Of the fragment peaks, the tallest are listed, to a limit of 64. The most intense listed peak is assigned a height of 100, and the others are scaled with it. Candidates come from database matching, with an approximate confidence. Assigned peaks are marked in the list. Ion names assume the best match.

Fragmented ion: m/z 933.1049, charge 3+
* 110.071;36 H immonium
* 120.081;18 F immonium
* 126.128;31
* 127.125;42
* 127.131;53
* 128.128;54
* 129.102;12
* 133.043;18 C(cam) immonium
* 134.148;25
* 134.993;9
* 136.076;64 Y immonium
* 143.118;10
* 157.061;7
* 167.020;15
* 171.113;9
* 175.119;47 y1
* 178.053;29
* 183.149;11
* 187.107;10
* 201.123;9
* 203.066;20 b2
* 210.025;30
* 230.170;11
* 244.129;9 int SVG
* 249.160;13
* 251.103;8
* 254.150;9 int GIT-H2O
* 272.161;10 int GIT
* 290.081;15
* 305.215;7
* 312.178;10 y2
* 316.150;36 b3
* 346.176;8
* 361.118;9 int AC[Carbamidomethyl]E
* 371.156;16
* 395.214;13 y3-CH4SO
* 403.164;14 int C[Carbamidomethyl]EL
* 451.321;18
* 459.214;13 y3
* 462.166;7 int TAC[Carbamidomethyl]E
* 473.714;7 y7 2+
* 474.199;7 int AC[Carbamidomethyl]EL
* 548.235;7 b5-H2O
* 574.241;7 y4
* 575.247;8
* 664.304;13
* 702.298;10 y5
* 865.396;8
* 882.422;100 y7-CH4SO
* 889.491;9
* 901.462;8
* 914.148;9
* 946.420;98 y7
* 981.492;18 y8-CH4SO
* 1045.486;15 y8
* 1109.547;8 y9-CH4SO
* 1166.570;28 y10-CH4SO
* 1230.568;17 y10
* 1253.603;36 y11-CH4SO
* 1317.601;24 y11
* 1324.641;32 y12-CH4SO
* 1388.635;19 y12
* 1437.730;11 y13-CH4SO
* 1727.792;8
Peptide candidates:
* SDIYSVGITAC[Carbamidomethyl]ELASGQVPFQDM[Oxidation]HR (almost certain, 99%)
Calculated mass: 2796.2847 Da
Bonds covered: 12 of 24
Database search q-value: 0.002
From protein: STE20-related kinase adapter protein beta (Stradb, Q8K4T3)

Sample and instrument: Species in the dataset: Acyrthosiphon pisum and Mus musculus. Sample details: material: tissue membrane protein fraction (pooled TMT mix of six tissues); tmt channels: kidney, heart, brain, liver, brown adipose tissue, white adipose tissue (2 replicates each), tissue mixture; extract: SDC-ACE enriched de-palmitoylated peptides; method: TMTpro labelling, high pH RP fractionation, Orbitrap Exploris 480, HCD; fraction: high pH fraction 01. The sample was digested using trypsin. Fragmentation technique: HCD.